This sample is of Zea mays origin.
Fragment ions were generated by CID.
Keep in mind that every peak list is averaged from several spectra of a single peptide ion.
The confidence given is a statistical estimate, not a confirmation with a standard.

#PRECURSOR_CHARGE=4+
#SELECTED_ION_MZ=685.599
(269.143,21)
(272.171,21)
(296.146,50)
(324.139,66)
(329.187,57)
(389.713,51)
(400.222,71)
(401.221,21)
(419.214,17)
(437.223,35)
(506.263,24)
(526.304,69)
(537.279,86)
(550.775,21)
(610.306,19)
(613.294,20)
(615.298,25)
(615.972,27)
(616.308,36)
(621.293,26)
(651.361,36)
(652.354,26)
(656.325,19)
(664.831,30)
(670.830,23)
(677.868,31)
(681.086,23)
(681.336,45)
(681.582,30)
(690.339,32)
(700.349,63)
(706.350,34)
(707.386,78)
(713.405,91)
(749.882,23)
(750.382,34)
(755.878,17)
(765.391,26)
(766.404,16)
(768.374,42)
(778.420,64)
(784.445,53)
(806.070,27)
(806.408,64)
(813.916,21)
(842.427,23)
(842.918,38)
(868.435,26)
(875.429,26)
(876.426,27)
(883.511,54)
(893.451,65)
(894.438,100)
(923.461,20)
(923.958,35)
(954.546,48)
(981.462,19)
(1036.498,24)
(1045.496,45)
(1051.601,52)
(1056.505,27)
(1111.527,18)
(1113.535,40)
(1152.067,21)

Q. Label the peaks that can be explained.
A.
329.187	y3 +PGR
400.222	y4 +A
537.279	y5 +H
269.143	y5++
707.386	y7 +GL
778.420	y8 +A
389.713	y8++
893.451	y9 +D
1056.505	y10 +Y
1113.535	y11 +G
621.293	y12++ +Q
670.830	y13++ +V
706.350	y14++ +A
755.878	y15++ +V
806.408	y16++ +T
923.461	y18++ +PH
615.972	y18+++
1152.067	y22++
768.374	y22+++
806.070	y23+++ +I
324.139	b2 +HW
437.223	b3 +I
651.361	b5 +TL
765.391	b6 +N
894.438	b7 +E
615.298	b10++ +PHT
664.831	b11++ +V
700.349	b12++ +A
749.882	b13++ +V
813.916	b14++ +Q
842.427	b15++ +G
923.958	b16++ +Y
616.308	b16+++
981.462	b17++ +D
1045.496	b19++ +AG
875.429	y9-H2O
419.214	b3-H2O
876.426	b7-H2O
1111.527	b9-NH3
656.325	b11-NH3++
1036.498	b19-H2O++
296.146	a2
681.086	prec-H2O++++
681.336	prec-NH3++++
506.263	internal PHTVA
401.221	y4 iso1
652.354	b5 iso1
681.582	prec-NH3++++ iso1
750.382	b13++ iso1
766.404	b6 iso1
842.918	b15++ iso1

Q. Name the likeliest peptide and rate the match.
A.
- HWITLNEPHTVAVQGYDAGLHAPGR [almost certain]

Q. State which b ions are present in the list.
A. b2, b3, b5, b6, b7, b10, b11, b12, b13, b14, b15, b16, b17 and b19.

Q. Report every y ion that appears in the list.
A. y3, y4, y5, y7, y8, y9, y10, y11, y12, y13, y14, y15, y16, y18, y22 and y23.

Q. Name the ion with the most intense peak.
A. The ion b7 gives the peak at m/z 894.438; it corresponds to the first 7 residues (HWITLNE), charge 1+.